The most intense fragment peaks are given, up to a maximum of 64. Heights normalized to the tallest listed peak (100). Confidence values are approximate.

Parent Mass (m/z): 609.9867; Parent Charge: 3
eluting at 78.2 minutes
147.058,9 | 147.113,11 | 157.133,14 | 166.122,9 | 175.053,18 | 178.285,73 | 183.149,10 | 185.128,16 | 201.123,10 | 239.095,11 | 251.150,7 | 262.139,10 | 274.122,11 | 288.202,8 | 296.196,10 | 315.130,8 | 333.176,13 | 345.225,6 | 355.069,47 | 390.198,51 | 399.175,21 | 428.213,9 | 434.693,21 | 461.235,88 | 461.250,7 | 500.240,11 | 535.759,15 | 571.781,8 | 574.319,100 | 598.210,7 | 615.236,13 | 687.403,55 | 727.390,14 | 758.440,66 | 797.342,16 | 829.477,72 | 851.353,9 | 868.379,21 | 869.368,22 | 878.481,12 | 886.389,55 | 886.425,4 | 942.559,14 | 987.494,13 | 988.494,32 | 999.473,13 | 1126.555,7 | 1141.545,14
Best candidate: VGDNDNLSALAAILAGADK
Posterior probability: 99%
Modified residues: none
Molecular formula: C77H130N22O29
Monoisotopic mass: 1826.9374 Da
Precursor error: +0.5 ppm
Bonds covered: 11 of 18
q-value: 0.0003
Source protein: Glutamate 5-kinase (proB, P0A7B7)
Position in protein: 146-164
Taxon: Escherichia coli
Neutral mass: 1826.938 Da
Matched peaks: 147.113 = y1, 157.133 = internal-AL-CO, 185.128 = internal-AL, 201.123 = internal-LS, 262.139 = y2, 315.130 = internal-AGAD, 333.176 = y3, 390.198 = y4, 461.235 = y5, 574.319 = y6, 598.210 = b6-NH3, 615.236 = b6, 687.403 = y7, 758.440 = y8, 797.342 = b8-H2O, 829.477 = y9, 868.379 = b9-H2O, 869.368 = b9-NH3, 886.389 = b9, 942.559 = y10, 999.473 = b10, 1141.545 = b12

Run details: The analysed material came from Escherichia coli. The sample: run type: fraction series; strain: K12; material: affinity pull-down eluate from cell lysate; genotype: SPA-tagged nusG; treatment: anti-FLAG pull-down, bait NusG; extract: sulfo-SDA crosslinked tryptic peptides, peptide size exclusion fraction; fraction: SEC fraction 08. The sample was digested using trypsin. The instrument used was Orbitrap Fusion Lumos.